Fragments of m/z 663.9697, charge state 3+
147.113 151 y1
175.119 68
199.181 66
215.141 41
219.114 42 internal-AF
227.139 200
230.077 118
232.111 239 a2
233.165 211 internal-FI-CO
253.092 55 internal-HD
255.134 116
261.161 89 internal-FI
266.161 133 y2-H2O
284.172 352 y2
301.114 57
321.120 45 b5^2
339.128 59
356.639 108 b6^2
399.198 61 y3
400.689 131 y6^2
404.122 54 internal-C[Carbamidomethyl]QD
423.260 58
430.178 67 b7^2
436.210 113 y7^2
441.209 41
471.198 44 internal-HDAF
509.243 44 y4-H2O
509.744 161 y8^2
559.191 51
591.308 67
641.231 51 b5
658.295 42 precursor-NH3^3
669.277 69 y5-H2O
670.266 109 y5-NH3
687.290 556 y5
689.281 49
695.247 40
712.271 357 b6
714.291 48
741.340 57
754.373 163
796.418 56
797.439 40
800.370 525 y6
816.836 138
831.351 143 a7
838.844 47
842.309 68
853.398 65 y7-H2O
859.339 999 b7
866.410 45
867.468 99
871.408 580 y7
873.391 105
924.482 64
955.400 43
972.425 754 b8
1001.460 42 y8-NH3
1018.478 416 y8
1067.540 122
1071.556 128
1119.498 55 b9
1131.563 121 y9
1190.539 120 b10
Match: C[Carbamidomethyl]VEHDAFIFALC[Carbamidomethyl]QDHK
Est. probability: 0.99
Lower-ranked matches: none
Formula: C87H128N24O26S2
Protein match: Nuclear pore complex protein Nup160 (NUP160, Q12769)
Position in protein: 292-307
Residues whose order the peaks leave open: C1-D5, C12-Q13

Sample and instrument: The biological material was derived from Homo sapiens. The sample: material: peripheral blood mononuclear cell nuclear extract; treatment: none (nuclear proteome); extract: nuclear extract, FASP digest; method: label-free, SAX fractionation; fraction: SAX pH 5. The technique used to fragment the peptides was HCD.